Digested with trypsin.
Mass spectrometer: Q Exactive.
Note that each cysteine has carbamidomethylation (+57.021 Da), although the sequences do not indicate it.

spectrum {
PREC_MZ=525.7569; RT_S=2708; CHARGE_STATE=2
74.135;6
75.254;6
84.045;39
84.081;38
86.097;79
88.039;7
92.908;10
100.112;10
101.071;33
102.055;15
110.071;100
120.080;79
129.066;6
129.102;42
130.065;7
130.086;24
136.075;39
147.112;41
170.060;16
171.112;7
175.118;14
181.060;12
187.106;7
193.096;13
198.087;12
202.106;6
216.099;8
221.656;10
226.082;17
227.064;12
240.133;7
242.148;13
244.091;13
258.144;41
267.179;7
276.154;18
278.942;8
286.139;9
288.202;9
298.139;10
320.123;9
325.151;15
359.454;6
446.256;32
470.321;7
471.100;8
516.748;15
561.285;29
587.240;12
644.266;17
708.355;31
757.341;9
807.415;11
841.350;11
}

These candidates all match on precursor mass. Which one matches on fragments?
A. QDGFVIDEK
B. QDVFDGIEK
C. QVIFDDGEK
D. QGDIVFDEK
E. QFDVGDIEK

B, sequence QDVFDGIEK. b and y ions matched to peaks: 4 for A, 7 for B, 2 for C, 2 for D and 3 for E.

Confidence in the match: 99%
Annotated peaks:
| m/z | ion |
|---|---|
| 84.045 | immonium E-H2O |
| 84.081 | immonium K-NH3 |
| 86.097 | immonium L/I |
| 88.039 | immonium D |
| 101.071 | a1 |
| 102.055 | immonium E |
| 120.080 | immonium F |
| 129.102 | y1-H2O |
| 130.086 | y1-NH3 |
| 147.112 | y1 |
| 171.112 | GI internal |
| 216.099 | a2 |
| 226.082 | b2-H2O |
| 227.064 | b2-NH3 |
| 244.091 | b2 |
| 258.144 | y2-H2O |
| 276.154 | y2 |
| 286.139 | DGI internal |
| 320.123 | FDG internal |
| 325.151 | b3-H2O |
| 446.256 | y4 |
| 516.748 | prec-H2O²⁺ |
| 561.285 | y5 |
| 587.240 | b5-H2O |
| 644.266 | b6-H2O |
| 708.355 | y6 |
| 757.341 | b7-H2O |
| 807.415 | y7 |